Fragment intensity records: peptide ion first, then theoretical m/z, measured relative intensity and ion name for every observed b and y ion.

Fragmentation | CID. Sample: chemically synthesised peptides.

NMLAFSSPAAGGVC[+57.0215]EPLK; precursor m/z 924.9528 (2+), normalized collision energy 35
357.250|70 = y3
359.175|100 = b3
430.212|90 = b4
486.292|30 = y4
501.258|20 = y10(2+)
549.784|30 = y11(2+)
577.280|100 = b5
636.816|10 = y13(2+)
646.323|170 = y5
664.312|80 = b6
710.350|20 = y14(2+)
745.391|60 = y6
751.344|120 = b7
802.413|230 = y7
859.434|330 = y8
930.471|50 = y9
990.471|90 = b10
1001.508|30 = y10
1047.493|40 = b11
1098.561|999 = y11
1104.514|30 = b12
1185.593|420 = y12
1203.583|70 = b13
1272.625|390 = y13
1363.613|30 = b14
1419.694|260 = y14
1490.731|150 = y15
1492.656|130 = b15
1603.815|20 = y16
1702.793|30 = b17

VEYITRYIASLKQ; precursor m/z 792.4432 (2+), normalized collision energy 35
229.118|10 = b2
275.171|130 = y2
388.255|60 = y3
392.182|40 = b3
463.243|20 = b7(2+)
475.287|140 = y4
489.790|20 = y8(2+)
505.266|40 = b4
519.785|30 = b8(2+)
540.314|30 = y9(2+)
546.325|190 = y5
555.303|30 = b9(2+)
596.856|30 = y10(2+)
598.819|50 = b10(2+)
606.313|20 = b5
655.361|40 = b11(2+)
659.409|80 = y6
678.388|519 = y11(2+)
719.409|60 = b12(2+)
742.909|60 = y12(2+)
762.414|310 = b6
822.472|50 = y7
925.478|130 = b7
978.573|50 = y8
1038.562|549 = b8
1079.621|130 = y9
1109.599|509 = b9
1192.705|30 = y10
1196.631|310 = b10
1309.715|999 = b11
1355.768|30 = y11
1437.810|240 = b12

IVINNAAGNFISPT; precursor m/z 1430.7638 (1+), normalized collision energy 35
554.330|10 = b5
625.367|40 = b6
696.404|40 = b7
735.367|40 = y7
753.425|30 = b8
806.404|80 = y8
867.468|170 = b9
877.441|50 = y9
991.484|60 = y10
1014.537|629 = b10
1105.527|80 = y11
1127.621|999 = b11
1214.653|719 = b12
1218.611|80 = y12
1311.706|110 = b13

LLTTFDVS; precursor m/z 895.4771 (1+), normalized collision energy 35
328.223|10 = b3
429.271|20 = b4
568.261|40 = y5
576.339|100 = b5
669.309|70 = y6
691.366|210 = b6
782.393|50 = y7
790.435|999 = b7

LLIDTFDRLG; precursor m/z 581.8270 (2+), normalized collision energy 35
189.123|30 = y2
227.175|390 = b2
340.259|140 = b3
345.224|60 = y3
412.201|10 = y7(2+)
455.286|150 = b4
460.251|290 = y4
468.743|300 = y8(2+)
487.769|310 = b8(2+)
525.285|170 = y9(2+)
544.311|599 = b9(2+)
556.334|160 = b5
607.320|220 = y5
703.403|90 = b6
708.367|270 = y6
818.429|60 = b7
823.394|619 = y7
936.479|999 = y8
974.531|360 = b8
1049.563|50 = y9

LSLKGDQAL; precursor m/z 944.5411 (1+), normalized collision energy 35
314.207|10 = b3
442.302|100 = b4
499.324|90 = b5
614.351|549 = b6
631.341|480 = y6
742.409|490 = b7
744.425|410 = y7
813.446|999 = b8
831.457|170 = y8

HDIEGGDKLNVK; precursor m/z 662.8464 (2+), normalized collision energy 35
246.181|57 = y2
253.093|642 = b2
360.224|100 = y3
366.177|257 = b3
415.740|29 = y8(2+)
426.696|14 = b8(2+)
473.308|157 = y4
480.261|29 = y9(2+)
483.238|43 = b9(2+)
495.220|414 = b4
536.803|157 = y10(2+)
540.259|214 = b10(2+)
552.241|100 = b5
589.794|371 = b11(2+)
594.317|585 = y11(2+)
601.403|542 = y5
609.263|100 = b6
716.430|29 = y6
724.290|557 = b7
773.452|86 = y7
830.473|657 = y8
852.385|114 = b8
959.516|628 = y9
965.469|100 = b9
1072.600|999 = y10
1079.512|157 = b10
1178.580|171 = b11
1187.627|285 = y11

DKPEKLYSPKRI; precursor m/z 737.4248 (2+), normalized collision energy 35
244.129|10 = b2
288.203|10 = y2
356.205|20 = b6(2+)
470.225|20 = b4
502.816|60 = y8(2+)
513.351|90 = y4
567.338|20 = y9(2+)
593.827|30 = b10(2+)
598.320|70 = b5
600.383|130 = y5
615.864|789 = y10(2+)
671.878|90 = b11(2+)
679.911|999 = y11(2+)
711.404|80 = b6
763.446|190 = y6
874.467|40 = b7
876.530|170 = y7
961.499|30 = b8
1004.625|70 = y8
1133.668|20 = y9
1186.647|20 = b10
1230.720|110 = y10

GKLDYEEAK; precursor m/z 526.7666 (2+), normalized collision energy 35
186.124|250 = b2
218.150|183 = y2
299.208|117 = b3
347.193|50 = y3
353.674|17 = b6(2+)
414.235|200 = b4
434.208|17 = y7(2+)
453.714|33 = b8(2+)
476.235|83 = y4
498.256|200 = y8(2+)
577.298|50 = b5
639.298|333 = y5
706.341|67 = b6
754.325|583 = y6
835.383|366 = b7
867.409|999 = y7
906.420|117 = b8